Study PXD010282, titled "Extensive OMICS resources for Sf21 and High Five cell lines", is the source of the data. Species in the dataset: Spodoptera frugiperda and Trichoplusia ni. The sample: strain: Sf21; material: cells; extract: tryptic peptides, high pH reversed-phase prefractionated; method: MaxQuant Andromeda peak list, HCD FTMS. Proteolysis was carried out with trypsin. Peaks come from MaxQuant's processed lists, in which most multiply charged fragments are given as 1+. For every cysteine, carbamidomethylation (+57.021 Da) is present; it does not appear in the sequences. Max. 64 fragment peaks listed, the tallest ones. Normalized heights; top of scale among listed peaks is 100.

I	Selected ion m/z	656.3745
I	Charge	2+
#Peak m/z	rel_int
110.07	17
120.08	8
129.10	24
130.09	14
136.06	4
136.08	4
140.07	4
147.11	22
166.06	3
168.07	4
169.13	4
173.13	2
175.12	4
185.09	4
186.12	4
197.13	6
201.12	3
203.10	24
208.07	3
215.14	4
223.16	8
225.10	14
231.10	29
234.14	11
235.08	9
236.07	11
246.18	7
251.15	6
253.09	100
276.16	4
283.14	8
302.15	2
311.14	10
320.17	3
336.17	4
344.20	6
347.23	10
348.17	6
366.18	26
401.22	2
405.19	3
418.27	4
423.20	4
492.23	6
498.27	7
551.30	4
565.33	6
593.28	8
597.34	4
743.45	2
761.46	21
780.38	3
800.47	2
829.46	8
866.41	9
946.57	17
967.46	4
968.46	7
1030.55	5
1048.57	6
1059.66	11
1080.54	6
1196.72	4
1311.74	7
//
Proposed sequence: DHLGKPVFATVK
Confidence: confident
Modifications: none; Molecular formula: C61H98N16O16; Theoretical neutral mass: 1310.7347 Da; Bond coverage: 10 of 11; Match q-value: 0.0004; Observed mass: 1310.734 Da; Order not fixed by the main ion series: P6-V7
Fragment matches: 253.09 = b2, 366.18 = b3, 129.10 = y1-H2O, 147.11 = y1, 761.46 = y7, 946.57 = y9, 110.07 = imm. H, 130.09 = y1-NH3, 225.10 = a2, 1059.66 = y10, 347.23 = y3, 235.08 = b2-H2O, 223.16 = int(HL-CO), 120.08 = imm. F, 1311.74 = prec, 246.18 = y2, 565.33 = y5, 1048.57 = b10-H2O, 197.13 = int(PV), 251.15 = int(HL), 348.17 = b3-H2O, 344.20 = int(PVF), 418.27 = y4, 186.12 = int(GK), 423.20 = b4, 1196.72 = y11, 169.13 = int(PV-CO), 551.30 = b5, 405.19 = b4-H2O, 201.12 = int(TV), 743.45 = y7-H2O, 173.13 = int(TV-CO)